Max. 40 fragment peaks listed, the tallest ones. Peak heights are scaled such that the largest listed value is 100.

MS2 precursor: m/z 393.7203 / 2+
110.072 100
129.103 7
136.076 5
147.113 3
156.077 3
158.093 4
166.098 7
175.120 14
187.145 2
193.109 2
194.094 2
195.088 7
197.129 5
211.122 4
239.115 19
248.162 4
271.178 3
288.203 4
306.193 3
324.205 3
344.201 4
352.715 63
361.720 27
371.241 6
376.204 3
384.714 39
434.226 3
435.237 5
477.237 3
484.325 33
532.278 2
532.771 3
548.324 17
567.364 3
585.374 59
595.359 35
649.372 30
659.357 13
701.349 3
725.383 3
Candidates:
#1 HTIM(+15.99)LR: 99%
Elemental formula: C33H59N11O9S
Theoretical neutral mass: 785.4218 Da
Mass error: +5.4 ppm
Taxon: Homo sapiens
Order not shown by the fragments: none
Interpreted peaks:
110.072 100 Imm-H
129.103 7 unassigned
136.076 5 unassigned
147.113 3 unassigned
156.077 3 unassigned
158.093 4 y1-NH3
166.098 7 unassigned
175.120 14 y1
187.145 2 unassigned
193.109 2 unassigned
194.094 2 unassigned
195.088 7 unassigned
197.129 5 unassigned
211.122 4 a2
239.115 19 b2
248.162 4 unassigned
271.178 3 y2-NH3
288.203 4 y2
306.193 3 unassigned
324.205 3 a3
344.201 4 unassigned
352.715 63 unassigned
361.720 27 precursor-CH4SO²⁺
371.241 6 y3-CH4SO
376.204 3 unassigned
384.714 39 precursor-H2O²⁺
434.226 3 unassigned
435.237 5 y3
477.237 3 unassigned
484.325 33 y4-CH4SO
532.278 2 unassigned
532.771 3 unassigned
548.324 17 y4
567.364 3 unassigned
585.374 59 y5-CH4SO
595.359 35 unassigned
649.372 30 y5
659.357 13 unassigned
701.349 3 unassigned
725.383 3 unassigned

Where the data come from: The sample was prepared from Homo sapiens. Protein cleavage by trypsin. Dissociation method: HCD.